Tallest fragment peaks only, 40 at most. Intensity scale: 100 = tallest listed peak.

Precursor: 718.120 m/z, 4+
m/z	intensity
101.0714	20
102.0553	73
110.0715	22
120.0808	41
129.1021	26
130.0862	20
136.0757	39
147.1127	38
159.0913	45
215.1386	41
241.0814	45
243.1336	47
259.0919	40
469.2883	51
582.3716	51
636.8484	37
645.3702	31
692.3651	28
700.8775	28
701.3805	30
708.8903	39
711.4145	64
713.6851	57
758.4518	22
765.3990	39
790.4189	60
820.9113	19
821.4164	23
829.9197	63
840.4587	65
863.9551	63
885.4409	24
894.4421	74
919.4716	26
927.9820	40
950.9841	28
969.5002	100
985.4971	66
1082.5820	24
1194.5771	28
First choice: RIAQLEEELEEEQGNTELINDRLK
Estimated confidence: confident, 99%
Also possible: n/a
PTMs: none; Molecular formula: C120H201N35O46; Monoisotopic mass: 2868.4465 Da; Explained intensity: 69%; Bond coverage: 13 of 23; Source protein: Myosin-9 (MYH9, P35579); Protein positions: 1730-1753; Stretches of unproven order: R1-Q4, G14-L18, N20-L23
Annotated peaks:
ion	m/z
Q immonium	101.0714
E immonium	102.0553
y(1)-H2O	129.1021
y(1)-NH3	130.0862
y(1)	147.1127
int. LE-CO	215.1386
int. EE-H2O	241.0814
int. LE	243.1336
int. EE	259.0919
b(4)	469.2883
b(5)	582.3716
y(11)++	636.8484
y(5)	645.3702
y(12)-NH3++	692.3651
y(12)++	700.8775
y(12)++ isotope	701.3805
b(6)	711.4145
y(6)	758.4518
y(13)++	765.3990
y(14)-H2O++	820.9113
y(14)-H2O++ isotope	821.4164
y(14)++	829.9197
b(7)	840.4587
y(15)-H2O++	885.4409
y(15)++	894.4421
y(16)++	950.9841
b(8)	969.5002
b(9)	1082.5820

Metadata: The sample analysed here came from Homo sapiens. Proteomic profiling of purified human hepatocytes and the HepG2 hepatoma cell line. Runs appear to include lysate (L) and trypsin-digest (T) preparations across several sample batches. The sample: method: Q Exactive, LC-MS/MS. Spectra were acquired by HCD fragmentation.